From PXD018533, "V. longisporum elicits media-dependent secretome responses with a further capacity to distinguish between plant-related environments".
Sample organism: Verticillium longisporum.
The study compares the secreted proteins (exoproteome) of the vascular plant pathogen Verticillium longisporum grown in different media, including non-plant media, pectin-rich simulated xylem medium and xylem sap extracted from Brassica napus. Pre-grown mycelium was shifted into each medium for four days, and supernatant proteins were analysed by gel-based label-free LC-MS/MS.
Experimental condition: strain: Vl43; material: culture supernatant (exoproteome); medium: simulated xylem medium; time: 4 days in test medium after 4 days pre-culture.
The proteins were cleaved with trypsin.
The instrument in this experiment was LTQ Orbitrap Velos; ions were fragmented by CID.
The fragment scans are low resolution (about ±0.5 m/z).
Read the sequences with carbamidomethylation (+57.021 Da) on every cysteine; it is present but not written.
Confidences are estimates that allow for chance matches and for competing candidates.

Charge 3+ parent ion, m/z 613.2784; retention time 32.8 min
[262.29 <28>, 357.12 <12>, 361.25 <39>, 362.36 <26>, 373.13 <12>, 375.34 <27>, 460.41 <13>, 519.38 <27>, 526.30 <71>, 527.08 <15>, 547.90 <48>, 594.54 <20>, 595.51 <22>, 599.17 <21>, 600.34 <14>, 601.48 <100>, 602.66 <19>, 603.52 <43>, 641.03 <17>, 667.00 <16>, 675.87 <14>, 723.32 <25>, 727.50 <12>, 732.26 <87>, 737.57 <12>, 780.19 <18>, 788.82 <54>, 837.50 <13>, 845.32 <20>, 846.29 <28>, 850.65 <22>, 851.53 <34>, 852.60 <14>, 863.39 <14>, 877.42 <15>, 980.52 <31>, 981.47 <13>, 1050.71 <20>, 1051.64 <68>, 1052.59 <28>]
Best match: VGTADNWGCNM(+15.99)QIIDK (strong, 90%)
Mods: oxidation on M11
Calculated mass: 1836.8135 Da
Precursor mass error: -0.1 ppm
Intensity explained: 36%
Bond coverage: 8 of 15
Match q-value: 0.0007
Termini: one end was not made by the enzyme
Residues whose order the peaks leave open: V1-N6, N10-Q12
Fragment matches: 262.29 -> y2+; 357.12 -> y3-H2O+; 375.34 -> y3+; 519.38 -> y8++; 547.90 -> y9++; 641.03 -> y10++; 667.00 -> b12-H2O++; 675.87 -> b12++; 723.32 -> b13-H2O++; 732.26 -> b13++; 788.82 -> b14++; 837.50 -> b15-H2O++; 846.29 -> b15++; 877.42 -> y7+